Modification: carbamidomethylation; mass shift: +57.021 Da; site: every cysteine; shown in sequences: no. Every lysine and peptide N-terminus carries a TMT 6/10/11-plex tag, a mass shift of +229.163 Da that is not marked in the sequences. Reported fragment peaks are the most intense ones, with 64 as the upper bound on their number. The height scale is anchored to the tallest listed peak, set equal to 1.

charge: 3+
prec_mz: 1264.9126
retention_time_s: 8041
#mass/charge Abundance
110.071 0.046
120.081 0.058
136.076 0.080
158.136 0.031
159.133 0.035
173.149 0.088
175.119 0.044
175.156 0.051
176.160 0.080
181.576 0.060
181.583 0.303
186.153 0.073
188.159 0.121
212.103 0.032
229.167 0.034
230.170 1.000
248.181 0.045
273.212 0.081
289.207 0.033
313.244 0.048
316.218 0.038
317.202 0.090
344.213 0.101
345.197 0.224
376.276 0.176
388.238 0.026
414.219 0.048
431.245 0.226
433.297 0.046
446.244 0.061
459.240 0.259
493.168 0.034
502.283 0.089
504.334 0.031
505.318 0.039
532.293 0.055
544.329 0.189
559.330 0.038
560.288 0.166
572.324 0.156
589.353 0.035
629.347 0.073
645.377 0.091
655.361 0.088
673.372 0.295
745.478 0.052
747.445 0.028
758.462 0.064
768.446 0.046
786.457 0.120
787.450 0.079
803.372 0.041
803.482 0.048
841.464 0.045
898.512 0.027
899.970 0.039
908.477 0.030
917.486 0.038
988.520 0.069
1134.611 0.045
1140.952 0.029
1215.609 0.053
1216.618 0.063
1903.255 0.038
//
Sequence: NSEIVS(ph)FAS(ph)GKS(ph)DIGFEERT(ph)DAGIAGK, probability 0.85; alternatively none of these, probability 0.15
Molecular formula: C143[13C]12H253N36[15N]3O62P4
Calculated monoisotopic mass: 3791.7107 Da
Precursor error: +1.4 ppm
Explained intensity: 42%
Backbone bonds with an ion: 8 of 26
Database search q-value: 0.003
Protein's organism: Plasmodium falciparum
Observed mass: 3791.716 Da
Ion assignments: y1 at 376.276 | y2 at 433.297 | y3 at 504.334 | y6 at 745.478 | b1 at 344.213 | b2 at 431.245 | b3 at 560.288 | b4 at 673.372 | b2-NH3 at 414.219 | b4-H2O at 655.361 | b6-H3PO4 at 841.464 | a1 at 316.218 | a3 at 532.293 | a4 at 645.377 | imm. F at 120.081 | whole tag at 230.170

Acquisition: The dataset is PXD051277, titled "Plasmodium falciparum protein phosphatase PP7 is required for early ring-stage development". The sample was sourced from Plasmodium falciparum 3D7. The sample: strain: 3D7 DiCre PP7-HA:loxP; material: schizonts (saponin-lysed parasite pellet); medium: RPMI 1640 with Albumax II in human erythrocytes; extract: SMOAC phosphopeptide enrichment, basic reversed-phase fractionation; tmt channels: vehicle (DMSO) vs rapamycin-induced PP7 disruption, 5 each; fraction: fraction 4. Protein digestion was performed with trypsin. Fragmentation was carried out by HCD, with Orbitrap Eclipse as the instrument.